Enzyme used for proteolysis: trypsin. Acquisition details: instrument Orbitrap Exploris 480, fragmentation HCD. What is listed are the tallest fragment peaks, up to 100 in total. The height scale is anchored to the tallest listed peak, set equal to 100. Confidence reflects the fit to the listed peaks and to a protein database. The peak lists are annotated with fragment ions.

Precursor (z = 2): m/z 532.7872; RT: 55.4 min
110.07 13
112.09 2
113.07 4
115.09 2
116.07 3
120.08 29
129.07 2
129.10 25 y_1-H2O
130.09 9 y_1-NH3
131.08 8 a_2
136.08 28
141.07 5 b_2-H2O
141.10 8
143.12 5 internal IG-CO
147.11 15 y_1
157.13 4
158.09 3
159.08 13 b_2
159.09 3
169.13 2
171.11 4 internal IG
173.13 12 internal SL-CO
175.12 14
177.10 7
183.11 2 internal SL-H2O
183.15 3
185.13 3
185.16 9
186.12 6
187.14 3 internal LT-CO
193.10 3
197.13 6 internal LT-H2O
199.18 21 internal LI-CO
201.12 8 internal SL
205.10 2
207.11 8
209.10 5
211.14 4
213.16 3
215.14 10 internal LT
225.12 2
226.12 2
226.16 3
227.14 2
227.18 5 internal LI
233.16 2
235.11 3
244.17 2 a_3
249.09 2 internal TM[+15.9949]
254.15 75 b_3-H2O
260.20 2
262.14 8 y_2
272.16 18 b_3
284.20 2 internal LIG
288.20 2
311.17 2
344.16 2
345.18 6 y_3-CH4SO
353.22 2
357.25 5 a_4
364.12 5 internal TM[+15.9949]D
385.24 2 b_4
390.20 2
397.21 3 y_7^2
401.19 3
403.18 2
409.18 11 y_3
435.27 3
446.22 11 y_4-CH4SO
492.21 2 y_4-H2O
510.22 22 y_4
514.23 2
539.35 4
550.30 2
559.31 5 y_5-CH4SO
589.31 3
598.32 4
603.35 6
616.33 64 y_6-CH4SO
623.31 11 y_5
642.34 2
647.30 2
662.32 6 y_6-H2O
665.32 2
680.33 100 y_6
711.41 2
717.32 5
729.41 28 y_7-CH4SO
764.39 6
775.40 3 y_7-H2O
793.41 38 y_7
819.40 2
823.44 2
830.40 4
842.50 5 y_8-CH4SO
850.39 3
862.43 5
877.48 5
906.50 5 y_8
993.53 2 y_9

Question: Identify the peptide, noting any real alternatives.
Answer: ASLIGLTM[+15.9949]DK
ID confidence: very high

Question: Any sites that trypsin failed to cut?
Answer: No.

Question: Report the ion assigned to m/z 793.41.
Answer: Assignment for m/z 793.41: y_7, i.e. the last 7 residues (IGLTMDK), charge 1+.